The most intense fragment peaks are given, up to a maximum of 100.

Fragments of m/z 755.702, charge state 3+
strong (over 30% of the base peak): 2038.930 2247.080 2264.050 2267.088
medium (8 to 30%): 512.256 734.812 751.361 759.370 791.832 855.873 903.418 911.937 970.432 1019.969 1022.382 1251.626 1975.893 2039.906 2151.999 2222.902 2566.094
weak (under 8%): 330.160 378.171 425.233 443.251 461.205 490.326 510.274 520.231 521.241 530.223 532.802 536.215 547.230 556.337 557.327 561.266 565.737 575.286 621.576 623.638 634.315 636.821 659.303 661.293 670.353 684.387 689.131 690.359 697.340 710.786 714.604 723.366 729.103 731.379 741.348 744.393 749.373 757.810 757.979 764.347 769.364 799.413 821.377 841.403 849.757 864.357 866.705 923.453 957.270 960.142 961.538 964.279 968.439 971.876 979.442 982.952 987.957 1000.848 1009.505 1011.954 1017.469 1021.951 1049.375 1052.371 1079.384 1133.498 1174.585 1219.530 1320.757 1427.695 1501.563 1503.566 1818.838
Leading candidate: LITDLQDQNQKM(+15.99)M(+15.99)LEQER (90%)
Molecular formula: C92H157N27O35S2
Calculated mass: 2264.0777 Da
Intensity explained: 27%
Bond coverage: 8 of 17
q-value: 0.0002
Peak identities: b4-H2O (425.233); b4 (443.251); b5 (556.337); y4 (561.266); y10-NH3²⁺ (661.293); b6 (684.387); b7 (799.413); y6 (821.377); y14-NH3²⁺ (903.418); y14²⁺ (911.937); y16²⁺ (1019.969); b12-NH3 (1427.695); y16 (2038.930); y17 (2151.999)

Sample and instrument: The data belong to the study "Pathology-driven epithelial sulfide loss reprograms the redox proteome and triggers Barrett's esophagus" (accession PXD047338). Taxon: Homo sapiens. The peptides come from proteins digested with trypsin. Data acquired on timsTOF Pro 2.